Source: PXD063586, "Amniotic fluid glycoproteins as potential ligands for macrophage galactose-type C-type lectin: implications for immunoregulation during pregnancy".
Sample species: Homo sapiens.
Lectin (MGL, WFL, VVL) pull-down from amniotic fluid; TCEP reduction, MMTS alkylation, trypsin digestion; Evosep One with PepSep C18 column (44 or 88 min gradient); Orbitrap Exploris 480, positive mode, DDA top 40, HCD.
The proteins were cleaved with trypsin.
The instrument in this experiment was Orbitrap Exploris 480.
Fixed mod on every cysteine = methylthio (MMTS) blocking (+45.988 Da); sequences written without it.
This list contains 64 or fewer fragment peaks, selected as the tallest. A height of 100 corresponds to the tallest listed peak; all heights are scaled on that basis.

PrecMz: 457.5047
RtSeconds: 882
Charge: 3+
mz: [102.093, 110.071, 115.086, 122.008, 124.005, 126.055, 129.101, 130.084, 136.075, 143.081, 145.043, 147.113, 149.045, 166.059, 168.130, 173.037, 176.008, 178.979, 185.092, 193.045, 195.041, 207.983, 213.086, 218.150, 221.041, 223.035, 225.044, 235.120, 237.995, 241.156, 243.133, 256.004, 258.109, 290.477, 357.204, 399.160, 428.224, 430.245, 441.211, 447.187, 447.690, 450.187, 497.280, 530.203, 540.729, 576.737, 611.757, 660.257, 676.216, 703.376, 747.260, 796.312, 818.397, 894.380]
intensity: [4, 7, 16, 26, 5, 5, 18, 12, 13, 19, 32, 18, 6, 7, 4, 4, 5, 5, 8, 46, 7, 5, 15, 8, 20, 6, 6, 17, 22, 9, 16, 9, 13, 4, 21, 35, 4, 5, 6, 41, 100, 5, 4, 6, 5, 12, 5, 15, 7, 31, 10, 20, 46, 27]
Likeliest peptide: CAAADPHECYAK
Probability: 99%
Alternative assignments: none close
Modifications: only the fixed ones
Molecular formula: C55H83N15O18S4
Calculated mass: 1369.4923 Da
Error: -0.0 ppm
Explained intensity: 31%
Taxon: Homo sapiens
Interpreted peaks:
110.071,immonium H
122.008,a1
129.101,y1-H2O
130.084,y1-NH3
136.075,immonium Y
147.113,y1
193.045,a2
218.150,y2
221.041,b2
258.109,int AAD
447.187,y7²⁺
747.260,int PHECYA
796.312,y6